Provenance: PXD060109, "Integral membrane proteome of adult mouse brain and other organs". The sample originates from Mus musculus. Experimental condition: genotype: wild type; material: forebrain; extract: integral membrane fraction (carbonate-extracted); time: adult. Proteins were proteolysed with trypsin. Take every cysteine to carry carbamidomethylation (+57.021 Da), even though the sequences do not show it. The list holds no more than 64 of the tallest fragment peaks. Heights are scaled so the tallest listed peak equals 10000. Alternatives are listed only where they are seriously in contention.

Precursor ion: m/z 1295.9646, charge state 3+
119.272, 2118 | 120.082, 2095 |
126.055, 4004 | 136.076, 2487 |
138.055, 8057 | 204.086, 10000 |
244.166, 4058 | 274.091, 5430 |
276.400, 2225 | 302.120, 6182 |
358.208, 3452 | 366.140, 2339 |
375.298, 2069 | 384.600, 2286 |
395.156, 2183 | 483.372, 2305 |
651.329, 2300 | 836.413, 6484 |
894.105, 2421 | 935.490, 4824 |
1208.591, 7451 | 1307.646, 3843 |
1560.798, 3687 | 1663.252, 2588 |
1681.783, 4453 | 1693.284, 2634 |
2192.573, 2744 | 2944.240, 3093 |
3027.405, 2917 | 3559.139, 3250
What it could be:
1) YLLLHDISESEFLTEAETICDVVCLVYDVTNPK 0.90
Modified residues: only the fixed ones
Formula: C173H269N39O58S2
Share of listed intensity explained: 38%
Protein match: Mitochondrial Rho GTPase 1 (Rhot1, Q8BG51)
Taxon: Mus musculus
Precursor neutral mass: 3884.872 Da
Annotated peaks:
Imm-F: 120.082
Imm-Y: 136.076
y2: 244.166
y3: 358.208
y7: 836.413
y8: 935.490
y10: 1208.591
y11: 1307.646
b13: 1560.798
y14: 1681.783